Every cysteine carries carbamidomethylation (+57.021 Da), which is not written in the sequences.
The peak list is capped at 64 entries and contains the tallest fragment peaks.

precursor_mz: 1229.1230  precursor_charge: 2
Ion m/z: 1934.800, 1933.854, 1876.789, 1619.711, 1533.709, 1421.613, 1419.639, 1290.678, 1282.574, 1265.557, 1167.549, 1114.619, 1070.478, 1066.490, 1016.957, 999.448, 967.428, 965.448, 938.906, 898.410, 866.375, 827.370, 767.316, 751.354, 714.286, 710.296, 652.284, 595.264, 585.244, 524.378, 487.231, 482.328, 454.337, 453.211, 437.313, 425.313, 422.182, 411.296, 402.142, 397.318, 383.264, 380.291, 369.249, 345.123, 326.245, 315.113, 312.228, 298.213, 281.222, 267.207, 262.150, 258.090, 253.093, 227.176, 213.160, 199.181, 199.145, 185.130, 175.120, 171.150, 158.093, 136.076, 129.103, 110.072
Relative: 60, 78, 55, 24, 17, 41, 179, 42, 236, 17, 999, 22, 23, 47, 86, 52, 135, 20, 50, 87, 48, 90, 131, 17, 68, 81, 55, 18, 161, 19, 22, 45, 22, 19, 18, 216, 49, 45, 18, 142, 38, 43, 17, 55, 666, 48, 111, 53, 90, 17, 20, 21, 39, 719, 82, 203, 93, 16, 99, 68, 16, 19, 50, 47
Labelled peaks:
175.12  y1
262.15  y2
422.18  y3
585.24  y4
714.29  y5
827.37  y6
898.41  y7
999.45  y8
1070.48  y9
1167.55  y10
1282.57  y11
1419.64  y12
938.91  y16^2+
1933.85  y17
967.43  y17^2+
1016.96  y18^2+
1066.49  y19^2+
227.18  b2
326.25  b3
425.31  b4
524.38  b5
1290.68  b12
158.09  y1-17
1265.56  y11-17
199.18  a2
397.32  a4
171.15  internal VV-28
185.13  internal AL
199.15  internal VV
213.16  internal LV
253.09  internal HD
258.09  internal PC
298.21  internal VVV
312.23  internal LVV
315.11  internal GPC
345.12  internal PCS
402.14  internal GPCS
411.30  internal LVVV
453.21  internal SLHD
595.26  internal PCSLH
710.30  internal PCSLHD
110.07  imm. H
136.08  imm. Y
Hits: {"LLVVVGPCSLHDPATALEYCSR": 0.99}
Molecular formula: C107H173N29O33S2
Monoisotopic mass: 2456.2192 Da
Precursor mass error: +5.0 ppm
Share of listed intensity explained: 86%
Neutral mass: 2456.231 Da
Order not shown by the fragments: P7-L10

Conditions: The sample was obtained from Neurospora crassa. Experimental condition: strain: FGSC 2489; genotype: wild type; medium: Vogel's salts, pre-grown on 2% sucrose; treatment: D-xylose; dose: 2 mM; time: 2 minute. Digestion of the proteins employed trypsin. The data come from Q Exactive.